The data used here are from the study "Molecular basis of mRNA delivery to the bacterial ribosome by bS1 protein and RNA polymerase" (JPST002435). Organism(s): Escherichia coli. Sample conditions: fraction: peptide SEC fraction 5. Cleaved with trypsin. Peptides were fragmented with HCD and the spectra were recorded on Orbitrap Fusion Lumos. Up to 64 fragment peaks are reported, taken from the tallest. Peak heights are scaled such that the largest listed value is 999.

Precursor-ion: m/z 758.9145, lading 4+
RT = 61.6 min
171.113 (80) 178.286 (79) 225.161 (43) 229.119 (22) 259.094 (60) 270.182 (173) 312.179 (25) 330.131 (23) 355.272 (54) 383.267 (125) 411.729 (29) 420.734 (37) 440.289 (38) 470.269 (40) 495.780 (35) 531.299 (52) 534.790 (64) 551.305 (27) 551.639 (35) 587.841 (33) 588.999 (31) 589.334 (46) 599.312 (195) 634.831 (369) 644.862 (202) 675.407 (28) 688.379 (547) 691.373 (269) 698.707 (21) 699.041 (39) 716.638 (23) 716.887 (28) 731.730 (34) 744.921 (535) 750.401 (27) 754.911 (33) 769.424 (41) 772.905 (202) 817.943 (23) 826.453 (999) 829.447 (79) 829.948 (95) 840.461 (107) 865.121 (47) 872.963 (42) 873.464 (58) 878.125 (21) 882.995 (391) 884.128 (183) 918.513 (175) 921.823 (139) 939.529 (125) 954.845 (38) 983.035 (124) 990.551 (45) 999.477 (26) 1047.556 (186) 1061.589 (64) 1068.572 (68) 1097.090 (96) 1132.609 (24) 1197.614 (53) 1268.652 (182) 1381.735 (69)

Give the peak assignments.
312.18 y2; 675.41 y5; 990.55 y8; 495.78 y8^2; 1061.59 y9; 531.30 y9^2; 587.84 y10^2; 644.86 y11^2; 688.38 y12^2; 744.92 y13^2; 826.45 y14^2; 551.31 y14^3; 883.00 y15^2; 589.00 y15^3; 918.51 y16^2; 983.04 y17^2; 1047.56 y18^2; 698.71 y18^3; 1097.09 y19^2; 731.73 y19^3; 1132.61 y20^2; 865.12 y24^3; 884.13 y25^3; 921.82 y26^3; 954.85 y27^3; 171.11 b2; 270.18 b3; 383.27 b4; 440.29 b5; 769.42 b9; 840.46 b10; 939.53 b11; 1068.57 b12; 1197.61 b13; 1268.65 b14; 1381.74 b15; 817.94 y14-NH3^2; 355.27 a4; 229.12 int VE; 259.09 int EE; 330.13 int EEA; 551.64 y14^3+i; 589.33 y15^3+i; 699.04 y18^3+i

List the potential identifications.
VAVIGGGNTAVEEALYLSNIASEVHLIHR
How sure: 99%
Other possibilities: none found

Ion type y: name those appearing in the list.
y2, y5, y8, y9, y10, y11, y12, y13, y14, y15, y16, y17, y18, y19, y20, y24, y25, y26 and y27.